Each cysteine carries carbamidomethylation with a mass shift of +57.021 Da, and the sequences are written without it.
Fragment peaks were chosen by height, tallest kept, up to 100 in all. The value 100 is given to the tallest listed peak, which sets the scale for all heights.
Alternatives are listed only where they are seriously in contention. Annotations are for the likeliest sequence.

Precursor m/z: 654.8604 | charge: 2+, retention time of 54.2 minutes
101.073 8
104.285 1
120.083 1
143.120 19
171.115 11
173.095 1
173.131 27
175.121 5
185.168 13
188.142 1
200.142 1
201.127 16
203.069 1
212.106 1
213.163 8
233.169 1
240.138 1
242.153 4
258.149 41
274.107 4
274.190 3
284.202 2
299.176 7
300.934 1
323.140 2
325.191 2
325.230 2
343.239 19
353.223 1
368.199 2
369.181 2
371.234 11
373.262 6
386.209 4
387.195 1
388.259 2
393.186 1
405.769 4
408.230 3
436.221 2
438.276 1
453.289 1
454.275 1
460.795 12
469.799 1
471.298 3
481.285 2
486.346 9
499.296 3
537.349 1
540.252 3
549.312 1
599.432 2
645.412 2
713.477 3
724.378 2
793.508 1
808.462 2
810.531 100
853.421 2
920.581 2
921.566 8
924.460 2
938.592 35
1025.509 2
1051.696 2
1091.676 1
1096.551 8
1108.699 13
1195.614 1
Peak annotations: {"y3 +MDK": 393.186, "y4 +F": 540.252, "y6 +AL": 724.378, "y7 +E": 853.421, "y8 +A": 924.460, "y9 +T": 1025.509, "y10 +A": 1096.551, "y11 +V": 1195.614, "b2 +IV": 213.163, "b3 +A": 284.202, "b5-18": 438.276, "a2": 185.168, "immonium F": 120.083}
Peptide: IVATAEALFMDK
Confidence: high, 90%
Modified residues: none | Theoretical neutral mass: 1307.6795 Da | Precursor mass error: +20.4 ppm | Matched intensity: 10% | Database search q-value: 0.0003 | From protein: Putative TetR family transcriptional regulator (BTBSAS_210011, A0A1D2LHV7) | Location: 18-29 | Taxon: Brochothrix thermosphacta | Precursor neutral mass: 1307.706 Da
Likely interfering peptide: SLGIQPNILVVR [z=2] - y1 175.121, b2 201.127, b3 258.149, y2 274.190, b4 371.234, y3 373.262, y4 486.346, b5 499.296, y5 599.432, y6 713.477, y7 810.531, y8 938.592, y10 1108.699

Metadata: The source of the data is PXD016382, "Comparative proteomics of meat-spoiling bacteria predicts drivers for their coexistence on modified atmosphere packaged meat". Recorded for this sample: material: bacterial cells; medium: meat simulation medium; time: exponential growth phase. The proteins underwent trypsin digestion. Spectra were acquired by HCD fragmentation; the instrument was Q Exactive HF-X.